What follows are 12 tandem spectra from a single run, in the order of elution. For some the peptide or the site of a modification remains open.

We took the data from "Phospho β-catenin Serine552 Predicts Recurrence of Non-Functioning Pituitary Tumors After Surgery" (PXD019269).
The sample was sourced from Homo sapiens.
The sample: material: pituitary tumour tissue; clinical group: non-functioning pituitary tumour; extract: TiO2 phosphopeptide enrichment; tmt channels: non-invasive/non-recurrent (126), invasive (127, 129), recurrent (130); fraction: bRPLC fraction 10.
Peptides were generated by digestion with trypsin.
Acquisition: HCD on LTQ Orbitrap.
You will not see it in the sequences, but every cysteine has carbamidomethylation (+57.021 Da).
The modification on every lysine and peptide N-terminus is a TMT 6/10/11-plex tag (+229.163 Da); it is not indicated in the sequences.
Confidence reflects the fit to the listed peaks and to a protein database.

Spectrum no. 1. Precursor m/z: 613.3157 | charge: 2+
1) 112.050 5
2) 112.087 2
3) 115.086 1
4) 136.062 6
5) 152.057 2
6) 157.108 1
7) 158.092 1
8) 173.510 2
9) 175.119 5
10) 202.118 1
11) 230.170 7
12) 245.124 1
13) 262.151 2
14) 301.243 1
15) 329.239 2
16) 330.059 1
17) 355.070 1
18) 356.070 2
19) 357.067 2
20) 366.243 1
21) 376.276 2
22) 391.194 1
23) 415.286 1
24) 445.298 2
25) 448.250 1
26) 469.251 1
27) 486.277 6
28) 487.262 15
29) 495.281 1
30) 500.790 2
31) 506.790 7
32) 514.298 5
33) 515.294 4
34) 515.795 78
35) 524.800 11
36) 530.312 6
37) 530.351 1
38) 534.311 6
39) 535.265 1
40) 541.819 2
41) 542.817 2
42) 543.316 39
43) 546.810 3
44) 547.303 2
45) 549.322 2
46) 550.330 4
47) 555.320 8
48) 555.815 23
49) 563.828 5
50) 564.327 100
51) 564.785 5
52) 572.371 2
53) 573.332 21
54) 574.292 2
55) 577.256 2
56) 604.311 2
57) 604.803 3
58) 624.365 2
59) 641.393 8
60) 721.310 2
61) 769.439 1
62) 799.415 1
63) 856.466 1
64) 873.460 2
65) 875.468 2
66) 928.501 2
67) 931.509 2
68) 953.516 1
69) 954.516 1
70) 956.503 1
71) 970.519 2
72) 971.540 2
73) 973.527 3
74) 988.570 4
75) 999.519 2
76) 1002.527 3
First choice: VSRS[Phospho]PGASR
Est. probability: 90%
Next best: VS[Phospho]RSPGASR 5%
These differ only in where the modification sits.
Precursor mass error: -0.9 ppm; Measured neutral mass: 1224.617 Da
Peak identities, assuming the first: immonium R-NH3 (112.087), y1-H2O (157.108), y1-NH3 (158.092), y1 (175.119), cleaved tag (230.170), y2-NH3 (245.124), y2 (262.151), a1 (301.243), b1 (329.239), y5-H2O (469.251), y5 (487.262), p-H3PO4^2+ (564.327), b3 (572.371), p-H2O^2+ (604.311), p-NH3^2+ (604.803), b4-H3PO4 (641.393), y8-H3PO4 (799.415)

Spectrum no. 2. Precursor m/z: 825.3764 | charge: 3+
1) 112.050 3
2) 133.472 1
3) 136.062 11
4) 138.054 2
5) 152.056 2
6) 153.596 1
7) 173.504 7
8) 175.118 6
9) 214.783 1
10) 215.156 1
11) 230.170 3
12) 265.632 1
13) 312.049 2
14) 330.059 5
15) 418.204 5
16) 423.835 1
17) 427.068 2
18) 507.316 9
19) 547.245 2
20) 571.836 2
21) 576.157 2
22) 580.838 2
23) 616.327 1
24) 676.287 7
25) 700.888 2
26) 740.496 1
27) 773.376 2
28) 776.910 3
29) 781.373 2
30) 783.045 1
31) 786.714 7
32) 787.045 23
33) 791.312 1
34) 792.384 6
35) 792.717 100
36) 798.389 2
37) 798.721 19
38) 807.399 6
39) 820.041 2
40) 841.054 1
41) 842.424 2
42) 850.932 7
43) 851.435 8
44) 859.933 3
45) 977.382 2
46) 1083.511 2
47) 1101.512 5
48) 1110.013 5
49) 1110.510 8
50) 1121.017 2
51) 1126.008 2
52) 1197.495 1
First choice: RKGSGS[Phospho]EQEGEDEEGGER
Est. probability: 65%
Next best: RKGS[Phospho]GSEQEGEDEEGGER 25%
These differ only in where the modification sits.
Measured neutral mass: 2473.107 Da
Peak identities, assuming the first: y1 (175.118), cleaved tag (230.170), y4 (418.204), b6-H3PO4^2+ (507.316), y5 (547.245), b7-H3PO4^2+ (571.836), y6 (676.287), y7 (791.312), p-H3PO4^3+ (792.717), b12-H3PO4^2+ (850.932), b12-H3PO4^2+ isotope (851.435), y9 (977.382), b17-H3PO4^2+ (1101.512)

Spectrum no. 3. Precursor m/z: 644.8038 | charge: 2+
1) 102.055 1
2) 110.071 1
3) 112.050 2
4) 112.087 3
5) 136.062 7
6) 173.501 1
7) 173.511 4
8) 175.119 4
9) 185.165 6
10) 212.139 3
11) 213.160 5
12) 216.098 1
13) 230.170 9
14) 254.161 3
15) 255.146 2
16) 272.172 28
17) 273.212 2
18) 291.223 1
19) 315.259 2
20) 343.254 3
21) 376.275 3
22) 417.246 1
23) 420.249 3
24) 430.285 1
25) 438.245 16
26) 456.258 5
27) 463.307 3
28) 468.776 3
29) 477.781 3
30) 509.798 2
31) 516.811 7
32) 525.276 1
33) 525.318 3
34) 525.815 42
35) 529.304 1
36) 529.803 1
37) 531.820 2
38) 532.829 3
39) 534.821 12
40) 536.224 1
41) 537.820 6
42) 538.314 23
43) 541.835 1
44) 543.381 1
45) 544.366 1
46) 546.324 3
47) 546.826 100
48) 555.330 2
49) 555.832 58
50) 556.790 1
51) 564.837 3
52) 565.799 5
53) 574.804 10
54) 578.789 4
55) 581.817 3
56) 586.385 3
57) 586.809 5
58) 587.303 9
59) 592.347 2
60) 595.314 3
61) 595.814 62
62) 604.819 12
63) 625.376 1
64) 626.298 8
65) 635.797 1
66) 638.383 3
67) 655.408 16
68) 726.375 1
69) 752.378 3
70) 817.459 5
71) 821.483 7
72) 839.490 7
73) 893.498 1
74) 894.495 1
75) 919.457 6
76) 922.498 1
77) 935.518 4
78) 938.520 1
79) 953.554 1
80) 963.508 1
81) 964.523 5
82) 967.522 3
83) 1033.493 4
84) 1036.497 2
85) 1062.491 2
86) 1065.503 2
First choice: LSRS[Phospho]PS[Phospho]PR
Est. probability: 98%
Next best: none
Precursor mass error: -0.8 ppm; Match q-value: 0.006; Measured neutral mass: 1287.593 Da
Peak identities: immonium R-NH3 (112.087), y1 (175.119), cleaved tag (230.170), y2-H2O (254.161), y2-NH3 (255.146), y2 (272.172), a1 (315.259), b1 (343.254), b2 (430.285), y4-H3PO4 (438.245), y4 (536.224), b3 (586.385), p-H3PO4^2+ (595.814), p-H2O^2+ (635.797), b4-H3PO4 (655.408), b6-H3PO4 (919.457)

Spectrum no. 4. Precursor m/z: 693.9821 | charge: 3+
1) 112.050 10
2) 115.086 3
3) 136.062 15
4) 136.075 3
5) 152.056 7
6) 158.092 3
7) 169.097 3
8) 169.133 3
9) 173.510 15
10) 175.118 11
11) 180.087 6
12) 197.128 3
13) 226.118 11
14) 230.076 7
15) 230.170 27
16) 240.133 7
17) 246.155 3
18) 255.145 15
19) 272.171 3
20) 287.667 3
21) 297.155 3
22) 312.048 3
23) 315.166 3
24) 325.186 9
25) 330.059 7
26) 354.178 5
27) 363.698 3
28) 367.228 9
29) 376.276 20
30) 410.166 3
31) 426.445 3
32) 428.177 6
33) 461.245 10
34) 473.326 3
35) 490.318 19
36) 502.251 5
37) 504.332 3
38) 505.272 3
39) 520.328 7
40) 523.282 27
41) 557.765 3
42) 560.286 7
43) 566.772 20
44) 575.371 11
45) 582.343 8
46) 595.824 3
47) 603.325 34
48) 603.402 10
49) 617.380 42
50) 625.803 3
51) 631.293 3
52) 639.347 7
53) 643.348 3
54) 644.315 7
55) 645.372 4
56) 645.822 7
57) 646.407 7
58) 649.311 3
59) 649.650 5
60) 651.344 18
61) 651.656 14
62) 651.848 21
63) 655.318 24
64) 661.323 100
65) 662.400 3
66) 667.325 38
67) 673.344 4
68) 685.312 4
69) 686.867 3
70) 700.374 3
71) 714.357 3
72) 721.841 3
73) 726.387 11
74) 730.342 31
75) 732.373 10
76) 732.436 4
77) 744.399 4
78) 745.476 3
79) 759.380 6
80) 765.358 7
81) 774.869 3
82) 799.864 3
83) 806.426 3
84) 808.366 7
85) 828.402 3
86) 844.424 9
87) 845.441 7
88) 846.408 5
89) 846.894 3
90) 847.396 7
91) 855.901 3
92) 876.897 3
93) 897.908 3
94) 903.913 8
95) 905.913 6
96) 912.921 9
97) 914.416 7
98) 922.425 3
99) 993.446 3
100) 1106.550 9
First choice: HSS[Phospho]PTEERDEPAYPR
Est. probability: 85%
Next best: HS[Phospho]SPTEERDEPAYPR 10%
These differ only in where the modification sits.
Precursor mass error: -0.8 ppm; Measured neutral mass: 2078.924 Da
Peak identities, assuming the first: immonium Y (136.075), y1-NH3 (158.092), y1 (175.118), cleaved tag (230.170), y2-NH3 (255.145), y2 (272.171), b1 (367.228), y8^2+ (502.251), b3-H3PO4 (523.282), y9-H2O^2+ (557.765), y9^2+ (566.772), y5 (603.325), b9-H3PO4^2+ (625.803), y10^2+ (631.293), p-H3PO4^3+ (661.323), y6-H2O (714.357), y12^2+ (730.342), y6 (732.373), y14-H3PO4^2+ (808.366), y7 (847.396), b13-H3PO4^2+ (855.901)

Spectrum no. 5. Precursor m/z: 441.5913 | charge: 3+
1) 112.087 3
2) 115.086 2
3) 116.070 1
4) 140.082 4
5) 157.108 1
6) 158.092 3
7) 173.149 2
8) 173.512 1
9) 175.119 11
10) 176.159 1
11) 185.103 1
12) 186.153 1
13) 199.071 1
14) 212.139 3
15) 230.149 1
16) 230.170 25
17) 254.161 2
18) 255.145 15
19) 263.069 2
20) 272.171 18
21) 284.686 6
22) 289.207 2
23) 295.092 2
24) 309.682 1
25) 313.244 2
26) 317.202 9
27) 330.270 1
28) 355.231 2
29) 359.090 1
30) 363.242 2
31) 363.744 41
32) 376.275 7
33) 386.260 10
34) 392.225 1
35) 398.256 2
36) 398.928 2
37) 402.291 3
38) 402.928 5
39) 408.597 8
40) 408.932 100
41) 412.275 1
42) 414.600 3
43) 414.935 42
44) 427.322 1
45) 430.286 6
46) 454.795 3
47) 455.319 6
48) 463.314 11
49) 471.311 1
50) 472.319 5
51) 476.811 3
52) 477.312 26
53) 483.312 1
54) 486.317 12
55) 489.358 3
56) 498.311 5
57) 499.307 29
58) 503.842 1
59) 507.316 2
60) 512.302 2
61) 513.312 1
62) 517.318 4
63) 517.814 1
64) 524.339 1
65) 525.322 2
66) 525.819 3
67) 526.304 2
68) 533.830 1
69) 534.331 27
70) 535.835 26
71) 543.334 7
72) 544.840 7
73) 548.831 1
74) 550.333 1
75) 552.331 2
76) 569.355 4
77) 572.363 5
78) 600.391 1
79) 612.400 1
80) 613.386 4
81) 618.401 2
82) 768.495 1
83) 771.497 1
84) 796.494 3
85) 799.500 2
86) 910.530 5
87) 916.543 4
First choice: SLS[Phospho]PKPR
Est. probability: 98%
Next best: none
Precursor mass error: -0.3 ppm; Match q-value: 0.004; Measured neutral mass: 1321.752 Da
Peak identities: immonium R-NH3 (112.087), y1-H2O (157.108), y1-NH3 (158.092), y1 (175.119), cleaved tag (230.170), y2-H2O (254.161), y2-NH3 (255.145), y2 (272.171), a1 (289.207), b1 (317.202), y4-NH3^2+ (355.231), y4^2+ (363.744), y5-H3PO4^2+ (398.256), a2 (402.291), p-H3PO4^3+ (408.932), b2-H2O (412.275), int. PK-CO (427.322), b2 (430.286), y6-H3PO4^2+ (454.795), int. PK (455.319), b5-H3PO4^2+ (477.312), b3-H3PO4 (499.307), b5^2+ (526.304), y3-NH3 (612.400)

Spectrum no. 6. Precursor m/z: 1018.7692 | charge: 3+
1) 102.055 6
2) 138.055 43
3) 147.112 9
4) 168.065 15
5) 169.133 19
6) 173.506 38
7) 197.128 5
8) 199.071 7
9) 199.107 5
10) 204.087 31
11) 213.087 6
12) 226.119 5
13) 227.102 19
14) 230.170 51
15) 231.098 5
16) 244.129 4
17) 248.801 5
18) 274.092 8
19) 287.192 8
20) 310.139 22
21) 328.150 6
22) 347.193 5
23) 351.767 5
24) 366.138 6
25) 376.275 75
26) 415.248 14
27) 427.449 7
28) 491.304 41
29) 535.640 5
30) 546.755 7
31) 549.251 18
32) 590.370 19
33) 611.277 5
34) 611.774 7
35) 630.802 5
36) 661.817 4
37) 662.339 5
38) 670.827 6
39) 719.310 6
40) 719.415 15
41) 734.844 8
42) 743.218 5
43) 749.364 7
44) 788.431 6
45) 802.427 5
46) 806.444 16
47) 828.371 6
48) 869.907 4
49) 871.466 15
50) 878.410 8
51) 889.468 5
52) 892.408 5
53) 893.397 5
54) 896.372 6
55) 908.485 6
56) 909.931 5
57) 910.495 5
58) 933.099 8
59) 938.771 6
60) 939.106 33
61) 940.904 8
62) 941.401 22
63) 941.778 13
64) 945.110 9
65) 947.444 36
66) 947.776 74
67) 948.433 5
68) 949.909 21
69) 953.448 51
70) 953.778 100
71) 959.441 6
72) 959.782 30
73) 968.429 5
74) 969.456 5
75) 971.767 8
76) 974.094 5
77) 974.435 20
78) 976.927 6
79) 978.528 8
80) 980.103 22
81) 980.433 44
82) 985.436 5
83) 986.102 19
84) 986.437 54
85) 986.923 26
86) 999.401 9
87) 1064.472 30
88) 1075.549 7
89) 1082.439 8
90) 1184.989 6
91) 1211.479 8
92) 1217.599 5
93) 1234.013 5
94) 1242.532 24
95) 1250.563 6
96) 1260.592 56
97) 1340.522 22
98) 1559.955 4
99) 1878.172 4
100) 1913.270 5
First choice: GQPRS[Phospho]QEESEEGEEDAT[Phospho]SEVDK
Est. probability: 85%
Next best: GQPRS[Phospho]QEESEEGEEDATS[Phospho]EVDK 10%
These differ only in where the modification sits.
Precursor mass error: +2.1 ppm; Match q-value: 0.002; Measured neutral mass: 3053.286 Da
Peak identities, assuming the first: immonium E (102.055), cleaved tag (230.170), b1 (287.192), y1 (376.275), b2 (415.248), y2 (491.304), b7^2+ (546.755), y3 (590.370), b8^2+ (611.277), b8^2+ isotope (611.774), b10^2+ (719.310), y4 (719.415), b11-H3PO4^2+ (734.844), y5-H2O (788.431), y5 (806.444), b14-H3PO4^2+ (892.408), b15-H3PO4^2+ (949.909), y6-H2O (969.456), b16-H3PO4^2+ (985.436), p-H3PO4^3+ (986.102), p-H3PO4^3+ isotope (986.437), y8-H3PO4 (1075.549)

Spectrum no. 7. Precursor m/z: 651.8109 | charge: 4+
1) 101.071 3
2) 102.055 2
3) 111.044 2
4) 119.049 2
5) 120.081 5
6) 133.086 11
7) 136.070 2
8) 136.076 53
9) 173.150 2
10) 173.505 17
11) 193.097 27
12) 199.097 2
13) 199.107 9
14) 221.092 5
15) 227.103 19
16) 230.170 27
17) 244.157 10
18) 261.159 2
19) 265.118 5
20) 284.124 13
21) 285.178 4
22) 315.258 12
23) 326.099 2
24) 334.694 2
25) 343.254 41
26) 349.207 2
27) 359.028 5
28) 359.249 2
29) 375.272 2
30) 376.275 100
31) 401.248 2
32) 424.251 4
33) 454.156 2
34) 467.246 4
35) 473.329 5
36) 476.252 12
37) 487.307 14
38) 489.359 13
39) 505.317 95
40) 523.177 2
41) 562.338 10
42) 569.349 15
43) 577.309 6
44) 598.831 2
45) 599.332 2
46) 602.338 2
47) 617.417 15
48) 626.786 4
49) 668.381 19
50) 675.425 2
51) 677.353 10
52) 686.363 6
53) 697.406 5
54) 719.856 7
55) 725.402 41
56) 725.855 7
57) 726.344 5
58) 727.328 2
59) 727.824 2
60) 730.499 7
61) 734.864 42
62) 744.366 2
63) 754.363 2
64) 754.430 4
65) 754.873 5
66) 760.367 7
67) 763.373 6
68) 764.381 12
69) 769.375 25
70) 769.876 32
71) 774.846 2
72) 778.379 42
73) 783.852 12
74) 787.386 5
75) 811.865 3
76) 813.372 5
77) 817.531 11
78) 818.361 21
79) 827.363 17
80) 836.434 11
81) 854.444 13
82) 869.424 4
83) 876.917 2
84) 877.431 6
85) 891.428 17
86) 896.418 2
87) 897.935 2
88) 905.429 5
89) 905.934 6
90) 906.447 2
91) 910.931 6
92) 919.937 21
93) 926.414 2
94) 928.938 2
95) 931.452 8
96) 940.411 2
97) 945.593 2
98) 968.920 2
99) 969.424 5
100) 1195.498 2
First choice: LPEQGS[Phospho]SSRAEDSPEGYEK
Est. probability: 50%
Next best: LPEQGSS[Phospho]SRAEDSPEGYEK 30%; LPEQGSSS[Phospho]RAEDSPEGYEK 20%
These differ only in where the modification sits.
Measured neutral mass: 2603.214 Da
Peak identities, assuming the first: immonium Q (101.071), immonium E (102.055), immonium Y (136.076), int. GY-CO (193.097), int. PE-CO (199.107), int. GY (221.092), int. PE (227.103), cleaved tag (230.170), y2-H2O^2+ (244.157), int. PEG (284.124), a1 (315.258), y3^2+ (334.694), b1 (343.254), y1-NH3 (359.249), y1 (376.275), y6-H2O^2+ (467.246), y6^2+ (476.252), y2-H2O (487.307), y2 (505.317), b3 (569.349), b9-H3PO4^2+ (577.309), y3 (668.381), b11-H3PO4^2+ (677.353), b4 (697.406), y4 (725.402), b11^2+ (726.344), b12-H3PO4^2+ (734.864), b5 (754.430), b12-H2O^2+ (774.846), b13-H3PO4^2+ (778.379), b12^2+ (783.852), b13-H2O^2+ (818.361), b13^2+ (827.363), y5-H2O (836.434), y5 (854.444), y14-H3PO4^2+ (876.917), b15-H3PO4^2+ (891.428), y15-H3PO4^2+ (905.429), y15-H3PO4^2+ isotope (905.934), b16-H3PO4^2+ (919.937), b15^2+ (940.411), b16^2+ (968.920)

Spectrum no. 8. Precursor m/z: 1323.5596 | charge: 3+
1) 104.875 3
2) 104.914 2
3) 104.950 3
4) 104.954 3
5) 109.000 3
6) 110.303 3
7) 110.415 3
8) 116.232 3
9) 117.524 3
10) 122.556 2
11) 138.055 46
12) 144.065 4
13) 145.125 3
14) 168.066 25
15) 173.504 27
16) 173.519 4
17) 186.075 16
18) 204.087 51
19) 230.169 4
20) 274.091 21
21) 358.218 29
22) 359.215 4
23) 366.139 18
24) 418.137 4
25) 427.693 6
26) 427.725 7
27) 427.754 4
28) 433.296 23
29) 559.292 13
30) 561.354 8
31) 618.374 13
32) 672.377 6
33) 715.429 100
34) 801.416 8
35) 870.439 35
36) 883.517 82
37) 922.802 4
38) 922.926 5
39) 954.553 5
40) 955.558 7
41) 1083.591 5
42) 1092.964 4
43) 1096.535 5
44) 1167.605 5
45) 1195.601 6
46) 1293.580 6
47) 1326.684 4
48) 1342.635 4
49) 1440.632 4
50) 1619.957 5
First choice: EAELES[Phospho]PEVM[Oxidation]PEEEDEDDEDGGEEAPAPGGAGK
Est. probability: 99%
Next best: none
Precursor mass error: -1.0 ppm; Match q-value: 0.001; Measured neutral mass: 3967.657 Da
Peak identities: cleaved tag (230.169), y6^2+ (358.218), b1 (359.215), y2 (433.296), b3 (559.292), y4 (561.354), y5 (618.374), b4 (672.377), y6 (715.429), b5 (801.416), b6-H3PO4 (870.439), y8 (883.517), y9 (954.553), y10 (1083.591), b8-H3PO4 (1096.535), b9-H3PO4 (1195.601), b9 (1293.580), y13 (1326.684), b10-H3PO4 (1342.635)

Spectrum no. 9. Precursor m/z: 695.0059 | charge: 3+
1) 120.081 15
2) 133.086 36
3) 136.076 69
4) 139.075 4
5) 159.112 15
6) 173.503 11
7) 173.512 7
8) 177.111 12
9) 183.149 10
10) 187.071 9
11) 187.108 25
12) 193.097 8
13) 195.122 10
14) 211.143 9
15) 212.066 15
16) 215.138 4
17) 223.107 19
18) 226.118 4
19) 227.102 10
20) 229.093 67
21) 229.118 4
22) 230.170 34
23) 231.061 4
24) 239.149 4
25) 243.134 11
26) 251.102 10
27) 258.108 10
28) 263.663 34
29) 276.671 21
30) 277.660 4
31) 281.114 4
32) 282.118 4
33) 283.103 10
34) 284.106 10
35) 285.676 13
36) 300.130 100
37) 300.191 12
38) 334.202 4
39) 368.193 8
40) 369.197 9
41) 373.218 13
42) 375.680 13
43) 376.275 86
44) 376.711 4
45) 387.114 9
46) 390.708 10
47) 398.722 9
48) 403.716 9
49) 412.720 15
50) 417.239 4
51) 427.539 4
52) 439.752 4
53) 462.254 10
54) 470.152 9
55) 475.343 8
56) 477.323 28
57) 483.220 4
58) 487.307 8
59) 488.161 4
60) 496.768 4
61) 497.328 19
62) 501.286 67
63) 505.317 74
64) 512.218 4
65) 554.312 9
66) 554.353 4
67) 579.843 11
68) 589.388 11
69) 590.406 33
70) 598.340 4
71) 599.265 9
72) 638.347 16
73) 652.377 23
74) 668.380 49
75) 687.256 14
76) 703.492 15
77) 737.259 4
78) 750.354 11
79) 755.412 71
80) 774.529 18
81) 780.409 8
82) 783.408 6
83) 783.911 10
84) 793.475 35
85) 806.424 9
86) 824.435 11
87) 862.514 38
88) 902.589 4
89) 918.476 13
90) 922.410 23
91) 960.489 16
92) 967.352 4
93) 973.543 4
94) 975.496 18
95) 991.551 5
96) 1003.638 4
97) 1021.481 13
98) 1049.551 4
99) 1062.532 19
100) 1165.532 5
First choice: TTS[Phospho]PPEVSGYSYEK
Est. probability: 80%
Next best: TT[Phospho]SPPEVSGYSYEK 15%
These differ only in where the modification sits.
Measured neutral mass: 2081.996 Da
Peak identities, assuming the first: immonium Y (136.076), cleaved tag (230.170), y1 (376.275), y2-H2O (487.307), b3-H3PO4 (501.286), y2 (505.317), b4-H3PO4 (598.340), b3 (599.265), y3 (668.380), y4 (755.412), b6-H3PO4 (824.435), y5 (918.476), b6 (922.410), y6 (975.496), b7 (1021.481), y7 (1062.532), b9 (1165.532)

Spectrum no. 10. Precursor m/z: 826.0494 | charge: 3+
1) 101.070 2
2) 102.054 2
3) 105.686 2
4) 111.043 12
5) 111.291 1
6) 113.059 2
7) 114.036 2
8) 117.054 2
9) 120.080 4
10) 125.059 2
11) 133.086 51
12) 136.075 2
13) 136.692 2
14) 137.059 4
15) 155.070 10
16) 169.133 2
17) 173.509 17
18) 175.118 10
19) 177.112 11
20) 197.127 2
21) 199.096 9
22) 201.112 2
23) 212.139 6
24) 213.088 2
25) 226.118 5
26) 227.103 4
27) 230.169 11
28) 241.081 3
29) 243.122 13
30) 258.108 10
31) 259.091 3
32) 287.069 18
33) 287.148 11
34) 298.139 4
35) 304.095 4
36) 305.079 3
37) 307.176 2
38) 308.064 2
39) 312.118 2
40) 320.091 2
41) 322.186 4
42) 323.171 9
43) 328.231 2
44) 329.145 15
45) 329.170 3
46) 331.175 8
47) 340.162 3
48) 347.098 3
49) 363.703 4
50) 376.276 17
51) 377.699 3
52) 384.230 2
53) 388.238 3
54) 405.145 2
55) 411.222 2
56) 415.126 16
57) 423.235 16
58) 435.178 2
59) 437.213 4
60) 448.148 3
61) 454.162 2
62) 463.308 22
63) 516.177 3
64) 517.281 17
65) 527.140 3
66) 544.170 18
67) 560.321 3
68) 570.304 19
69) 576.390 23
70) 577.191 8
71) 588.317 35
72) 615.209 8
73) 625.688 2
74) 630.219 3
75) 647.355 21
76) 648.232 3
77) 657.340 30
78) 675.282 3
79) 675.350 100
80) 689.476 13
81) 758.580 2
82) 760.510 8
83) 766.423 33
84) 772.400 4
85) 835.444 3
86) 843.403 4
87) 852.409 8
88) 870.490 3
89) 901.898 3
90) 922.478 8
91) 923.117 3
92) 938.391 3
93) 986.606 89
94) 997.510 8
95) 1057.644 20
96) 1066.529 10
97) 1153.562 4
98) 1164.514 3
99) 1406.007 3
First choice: GTEASPPQNNSGSSS[Phospho]PVFTFR
Est. probability: 90%
Next best: GTEASPPQNNSGSS[Phospho]SPVFTFR 10%
These differ only in where the modification sits.
Precursor mass error: -0.3 ppm; Measured neutral mass: 2475.126 Da
Peak identities, assuming the first: immonium Q (101.070), immonium E (102.054), immonium F (120.080), y1 (175.118), cleaved tag (230.169), y2 (322.186), int. PPQ (323.171), int. PQN (340.162), b2 (388.238), y3 (423.235), int. PPQN (437.213), b3 (517.281), a4 (560.321), y4 (570.304), b4 (588.317), a5 (647.355), b5-H2O (657.340), b5 (675.350), y6 (766.423), b6 (772.400), y7-H3PO4 (835.444), y16-H3PO4^2+ (852.409), y8-H3PO4 (922.478), b8 (997.510), y10-H3PO4 (1066.529), y11-H3PO4 (1153.562), y10 (1164.514)

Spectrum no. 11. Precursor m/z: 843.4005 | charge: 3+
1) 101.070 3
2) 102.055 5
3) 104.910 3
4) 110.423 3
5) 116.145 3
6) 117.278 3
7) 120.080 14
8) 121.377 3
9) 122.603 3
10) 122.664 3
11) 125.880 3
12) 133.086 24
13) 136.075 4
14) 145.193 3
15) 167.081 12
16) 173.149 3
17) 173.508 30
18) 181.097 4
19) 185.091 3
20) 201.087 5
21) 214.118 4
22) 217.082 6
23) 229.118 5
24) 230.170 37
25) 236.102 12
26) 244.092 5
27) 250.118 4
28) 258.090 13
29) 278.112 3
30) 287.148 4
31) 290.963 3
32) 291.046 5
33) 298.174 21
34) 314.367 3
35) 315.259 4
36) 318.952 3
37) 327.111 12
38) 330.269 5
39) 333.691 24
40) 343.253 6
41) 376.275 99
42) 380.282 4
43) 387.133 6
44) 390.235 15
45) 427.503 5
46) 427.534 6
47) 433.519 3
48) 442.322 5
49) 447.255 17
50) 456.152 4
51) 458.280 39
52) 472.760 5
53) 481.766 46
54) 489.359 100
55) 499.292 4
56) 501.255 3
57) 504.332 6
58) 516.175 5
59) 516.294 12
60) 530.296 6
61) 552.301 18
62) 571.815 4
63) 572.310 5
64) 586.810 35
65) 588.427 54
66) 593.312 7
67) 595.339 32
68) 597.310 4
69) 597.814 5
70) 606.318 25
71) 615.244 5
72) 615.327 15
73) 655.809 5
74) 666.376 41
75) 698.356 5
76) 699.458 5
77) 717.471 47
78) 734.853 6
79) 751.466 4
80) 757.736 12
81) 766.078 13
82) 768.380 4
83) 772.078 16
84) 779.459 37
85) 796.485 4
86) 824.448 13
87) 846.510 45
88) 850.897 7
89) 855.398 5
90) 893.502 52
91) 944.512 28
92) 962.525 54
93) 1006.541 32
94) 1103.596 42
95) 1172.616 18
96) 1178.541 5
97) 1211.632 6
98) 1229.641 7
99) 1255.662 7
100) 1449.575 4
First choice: LDHALNS[Phospho]PTS[Phospho]PCEEVIK
Est. probability: 99%
Next best: none
Precursor mass error: -1.6 ppm; Measured neutral mass: 2527.180 Da
Peak identities: immonium E (102.055), int. EV (229.118), cleaved tag (230.170), int. PC (258.090), b3^2+ (298.174), a1 (315.259), b4^2+ (333.691), b1 (343.253), y1 (376.275), int. PCE (387.133), b5^2+ (390.235), b6^2+ (447.255), b2 (458.280), b7-H3PO4^2+ (481.766), y2 (489.359), int. PCEE (516.175), b8-H3PO4^2+ (530.296), y7^2+ (552.301), y8-H3PO4^2+ (586.810), y3 (588.427), b3 (595.339), int. PCEEV (615.244), b4 (666.376), y4-H2O (699.458), y4 (717.471), y10^2+ (734.853), a5 (751.466), b5 (779.459), y5 (846.510), b6 (893.502), b7-H3PO4 (962.525), y6 (1006.541), y7 (1103.596), y8-H3PO4 (1172.616)

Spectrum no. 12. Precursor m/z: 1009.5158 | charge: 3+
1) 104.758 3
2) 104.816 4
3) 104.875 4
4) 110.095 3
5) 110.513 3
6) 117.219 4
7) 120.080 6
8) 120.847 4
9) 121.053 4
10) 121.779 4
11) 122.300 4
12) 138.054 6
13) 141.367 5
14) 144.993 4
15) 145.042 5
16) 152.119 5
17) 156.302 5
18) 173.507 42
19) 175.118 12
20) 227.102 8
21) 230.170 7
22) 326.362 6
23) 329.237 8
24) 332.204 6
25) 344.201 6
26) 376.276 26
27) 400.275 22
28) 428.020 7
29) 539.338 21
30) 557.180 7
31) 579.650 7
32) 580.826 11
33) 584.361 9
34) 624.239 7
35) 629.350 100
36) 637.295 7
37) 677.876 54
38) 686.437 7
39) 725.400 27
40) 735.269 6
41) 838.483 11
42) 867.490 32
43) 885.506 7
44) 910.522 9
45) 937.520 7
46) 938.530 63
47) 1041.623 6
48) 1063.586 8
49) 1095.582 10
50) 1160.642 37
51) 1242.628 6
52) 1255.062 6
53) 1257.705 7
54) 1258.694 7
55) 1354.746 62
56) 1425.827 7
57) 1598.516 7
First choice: VAPSPWAPSS[Phospho]PTGQPPPGAQSSVVIFR
Est. probability: 65%
Next best: VAPSPWAPS[Phospho]SPTGQPPPGAQSSVVIFR 20%; VAPSPWAPSSPT[Phospho]GQPPPGAQSSVVIFR 5%
These differ only in where the modification sits.
Measured neutral mass: 3025.526 Da
Peak identities, assuming the first: immonium F (120.080), y1 (175.118), cleaved tag (230.170), b1 (329.237), b2 (400.275), y11^2+ (580.826), b4 (584.361), y12^2+ (629.350), y13^2+ (677.876), b6 (867.490), b7 (938.530), y10 (1063.586), y11 (1160.642), y12 (1257.705), y13 (1354.746)